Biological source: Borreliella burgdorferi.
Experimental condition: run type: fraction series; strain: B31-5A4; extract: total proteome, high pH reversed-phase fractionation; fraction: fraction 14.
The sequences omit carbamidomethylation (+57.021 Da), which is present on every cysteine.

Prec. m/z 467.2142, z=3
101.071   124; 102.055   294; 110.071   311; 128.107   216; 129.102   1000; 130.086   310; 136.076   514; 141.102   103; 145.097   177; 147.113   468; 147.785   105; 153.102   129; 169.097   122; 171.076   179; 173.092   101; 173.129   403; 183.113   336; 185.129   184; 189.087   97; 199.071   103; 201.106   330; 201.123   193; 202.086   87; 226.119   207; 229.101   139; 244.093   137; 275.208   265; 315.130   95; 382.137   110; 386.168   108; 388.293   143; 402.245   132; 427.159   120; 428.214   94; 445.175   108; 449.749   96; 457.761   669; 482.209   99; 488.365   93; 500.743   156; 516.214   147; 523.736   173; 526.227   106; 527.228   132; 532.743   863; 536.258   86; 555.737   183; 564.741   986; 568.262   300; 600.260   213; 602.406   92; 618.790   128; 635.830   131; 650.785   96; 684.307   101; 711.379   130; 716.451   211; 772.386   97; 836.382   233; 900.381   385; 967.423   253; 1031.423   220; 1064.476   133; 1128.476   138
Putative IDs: {"VTAPMTDKDM[Oxidation]M[Oxidation]K": "confident, 99%"}
PTMs: oxidation on M10 and oxidation on M11
Formula: C56H98N14O21S3
Monoisotopic mass: 1398.6193 Da
Bond coverage: 7 of 11
Order not fixed by the main ion series: T6-D7, K8-M11
Interpreted peaks: {"y1-H2O": 129.102, "y1-NH3": 130.086, "y1": 147.113, "a2": 173.129, "b2-H2O": 183.113, "b2": 201.123, "internal PMTD": 445.175, "y8++": 516.214, "y9-CH4SO++": 532.743, "y9-H2O++": 555.737, "y9++": 564.741, "y10-CH4SO++": 568.262, "y10++": 600.260, "y11-CH4SO++": 618.790, "y11++": 650.785, "y5": 684.307, "y7-CH4SO": 836.382, "y7": 900.381, "y8-CH4SO": 967.423, "y8": 1031.423, "y9-CH4SO": 1064.476, "y9": 1128.476}